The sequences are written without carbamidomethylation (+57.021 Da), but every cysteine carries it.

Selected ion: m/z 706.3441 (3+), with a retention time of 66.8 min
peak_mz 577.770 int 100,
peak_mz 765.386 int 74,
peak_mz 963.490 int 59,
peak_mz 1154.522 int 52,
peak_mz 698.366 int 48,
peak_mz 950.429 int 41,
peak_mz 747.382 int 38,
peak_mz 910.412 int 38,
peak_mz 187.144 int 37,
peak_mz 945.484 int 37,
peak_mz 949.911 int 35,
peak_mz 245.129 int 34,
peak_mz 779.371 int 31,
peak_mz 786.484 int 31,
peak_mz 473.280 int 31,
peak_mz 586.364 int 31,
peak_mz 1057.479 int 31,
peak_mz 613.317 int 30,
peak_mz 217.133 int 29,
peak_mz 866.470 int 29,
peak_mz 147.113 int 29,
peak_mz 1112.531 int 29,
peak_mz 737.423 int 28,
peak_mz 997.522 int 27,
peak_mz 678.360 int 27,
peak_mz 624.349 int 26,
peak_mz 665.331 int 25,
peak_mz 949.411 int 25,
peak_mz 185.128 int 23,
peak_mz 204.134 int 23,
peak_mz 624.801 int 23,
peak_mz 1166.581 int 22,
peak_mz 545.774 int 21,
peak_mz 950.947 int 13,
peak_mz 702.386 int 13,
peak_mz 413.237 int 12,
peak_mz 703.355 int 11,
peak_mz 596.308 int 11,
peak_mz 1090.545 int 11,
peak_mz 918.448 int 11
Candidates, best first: {"LGAHEGLSPTPFMNSNLM[Oxidation]GK": "probable, 90%"}
Formula: C91H145N25O29S2
Theoretical neutral mass: 2116.0081 Da
Error: +1.1 ppm
Share of listed intensity explained: 52%
Taxon: Homo sapiens
Neutral mass: 2116.010 Da
Residues whose order the peaks leave open: L1-L7, P9-T10, S15-M18
Assigned peaks:
y1	147.113
y2	204.134
PF-CO internal	217.133
PF internal	245.129
y10-CH4SO(2+)	545.774
y10(2+)	577.770
y6	665.331
b7	678.360
b8-H2O	747.382
b8	765.386
y7	779.371
y8	910.412
b10-H2O	945.484
b10	963.490
y9	1057.479
y10	1154.522

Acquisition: organism=Homo sapiens. Sample conditions: strain: U2OS; treatment: hydroxyurea; time: 2 h; extract: His10-SUMO-2 conjugate purification (denaturing). Digest: trypsin. Frag. method: HCD.